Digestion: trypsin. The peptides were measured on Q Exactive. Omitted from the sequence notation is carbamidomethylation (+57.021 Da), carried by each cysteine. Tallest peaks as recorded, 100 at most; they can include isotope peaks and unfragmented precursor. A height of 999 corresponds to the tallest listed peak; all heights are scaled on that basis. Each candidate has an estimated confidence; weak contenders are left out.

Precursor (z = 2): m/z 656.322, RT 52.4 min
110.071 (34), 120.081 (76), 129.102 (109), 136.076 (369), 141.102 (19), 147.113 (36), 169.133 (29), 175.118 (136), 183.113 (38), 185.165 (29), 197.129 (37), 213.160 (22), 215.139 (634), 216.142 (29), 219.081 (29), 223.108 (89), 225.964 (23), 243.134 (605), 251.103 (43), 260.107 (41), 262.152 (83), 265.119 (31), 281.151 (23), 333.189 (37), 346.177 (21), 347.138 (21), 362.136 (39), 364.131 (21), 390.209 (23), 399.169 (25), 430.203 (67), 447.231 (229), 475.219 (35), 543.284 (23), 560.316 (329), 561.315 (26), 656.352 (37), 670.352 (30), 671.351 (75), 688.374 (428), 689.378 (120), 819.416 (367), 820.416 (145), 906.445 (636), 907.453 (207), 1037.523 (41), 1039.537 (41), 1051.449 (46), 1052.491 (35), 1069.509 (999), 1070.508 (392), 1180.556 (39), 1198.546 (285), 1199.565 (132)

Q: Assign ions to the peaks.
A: y1 175.118, y2 262.152, y3 333.189, y4 447.231, y5 560.316, y6 688.374, y7 819.416, y8 906.445, y9 1069.509, y10 1198.546, b2 243.134, y4-NH3 430.203, y5-NH3 543.284, y6-NH3 671.351, y9-NH3 1052.491, y10-H2O 1180.556, b4-H2O 475.219, a2 215.139, internal SM 219.081, internal YS-CO 223.108, internal YS 251.103, internal MQ 260.107, internal SMQ 347.138, Y immonium 136.076, a2 iso1 216.142, y5 iso1 561.315, y6 iso1 689.378, y7 iso1 820.416, y8 iso1 907.453, y9 iso1 1070.508

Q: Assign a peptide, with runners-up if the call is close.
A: IEYSMQLNASR
Confidence in the match: 0.99
Next best: none

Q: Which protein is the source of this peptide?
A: Translation initiation factor IF-2, mitochondrial (A0A3Q7HU74), residues 68 to 78 (other genes whose proteins hold it: 4).